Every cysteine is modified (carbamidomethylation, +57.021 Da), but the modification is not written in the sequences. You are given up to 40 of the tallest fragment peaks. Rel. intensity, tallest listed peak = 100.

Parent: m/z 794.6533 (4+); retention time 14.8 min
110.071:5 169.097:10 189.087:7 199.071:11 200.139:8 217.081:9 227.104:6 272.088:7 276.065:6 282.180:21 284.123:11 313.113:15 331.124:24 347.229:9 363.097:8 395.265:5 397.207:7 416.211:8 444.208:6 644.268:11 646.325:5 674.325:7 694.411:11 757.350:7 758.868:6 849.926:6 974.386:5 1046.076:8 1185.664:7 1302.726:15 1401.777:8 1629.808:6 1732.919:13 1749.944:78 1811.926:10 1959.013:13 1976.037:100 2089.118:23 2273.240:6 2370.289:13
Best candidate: DTNISCDPALLPEPNHVMLNHLYALSIK
Probability: 90%
Mods: only the fixed ones | Formula: C140H223N37O43S2 | Matched intensity: 85% | Backbone bonds with an ion: 13 of 27 | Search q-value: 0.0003 | Precursor neutral mass: 3174.584 Da | Residues whose order the peaks leave open: D1-T2, S5-D7, P12-E13, P14-H16, M18-L22, Y23-L25, S26-K28
Ions assigned: 1976.037 is y17 | 1749.944 is y15 | 331.124 is b3 | 2089.118 is y18 | 282.180 is internal PAL | 1302.726 is y11 | 313.113 is b3-H2O | 1959.013 is y17-NH3 | 2370.289 is y21 | 1732.919 is y15-NH3 | 284.123 is internal DPA | 694.411 is y6 | 199.071 is b2-H2O | 169.097 is internal PA | 217.081 is b2 | 347.229 is y3 | 416.211 is a4 | 1401.777 is y12 | 363.097 is internal SCD | 189.087 is a2 | 674.325 is internal PEPNHV | 397.207 is internal DPAL | 227.104 is internal PE | 276.065 is internal CD | 2273.240 is y20 | 444.208 is b4 | 974.386 is b9 | 395.265 is internal PALL | 110.071 is immonium H

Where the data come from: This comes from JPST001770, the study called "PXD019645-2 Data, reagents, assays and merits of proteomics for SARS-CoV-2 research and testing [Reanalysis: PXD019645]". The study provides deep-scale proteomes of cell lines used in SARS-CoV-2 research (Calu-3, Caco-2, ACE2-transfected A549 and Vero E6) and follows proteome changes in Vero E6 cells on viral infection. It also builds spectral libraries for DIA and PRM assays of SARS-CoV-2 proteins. Proteins were digested with trypsin. Measured on Orbitrap Fusion Lumos.